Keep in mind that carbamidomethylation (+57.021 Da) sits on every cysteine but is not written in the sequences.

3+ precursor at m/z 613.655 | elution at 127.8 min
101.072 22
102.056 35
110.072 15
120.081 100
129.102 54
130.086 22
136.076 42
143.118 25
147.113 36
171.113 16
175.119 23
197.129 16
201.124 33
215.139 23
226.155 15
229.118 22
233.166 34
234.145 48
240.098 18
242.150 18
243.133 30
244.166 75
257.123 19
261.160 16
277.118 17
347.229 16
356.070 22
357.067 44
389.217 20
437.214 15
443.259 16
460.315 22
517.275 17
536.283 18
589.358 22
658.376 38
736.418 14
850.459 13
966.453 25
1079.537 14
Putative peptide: FLQQLTEENFELISK
How sure: 99%
Not ruled out: n/a
Share of listed intensity explained: 45% | Species: Homo sapiens | Precursor neutral mass: 1837.943 Da | Residues the ladder does not order: F1-L2, L5-E8
Assigned peaks:
101.072 22 Imm-Q
102.056 35 Imm-E
110.072 15 none
120.081 100 Imm-F
129.102 54 y1-H2O
130.086 22 y1-NH3
136.076 42 none
143.118 25 none
147.113 36 y1
171.113 16 none
175.119 23 none
197.129 16 none
201.124 33 none
215.139 23 none
226.155 15 none
229.118 22 none
233.166 34 a2
234.145 48 y2
240.098 18 none
242.150 18 none
243.133 30 none
244.166 75 none
257.123 19 none
261.160 16 b2
277.118 17 none
347.229 16 y3
356.070 22 none
357.067 44 none
389.217 20 b3
437.214 15 none
443.259 16 none
460.315 22 y4
517.275 17 b4
536.283 18 none
589.358 22 y5
658.376 38 none
736.418 14 y6
850.459 13 y7
966.453 25 none
1079.537 14 none

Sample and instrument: Species sampled: Homo sapiens. Sample conditions: material: purified centrosomes; extract: centrosome fraction; method: nanoLC-MS/MS, Q Exactive. The protease here was trypsin. The method of fragmentation was HCD.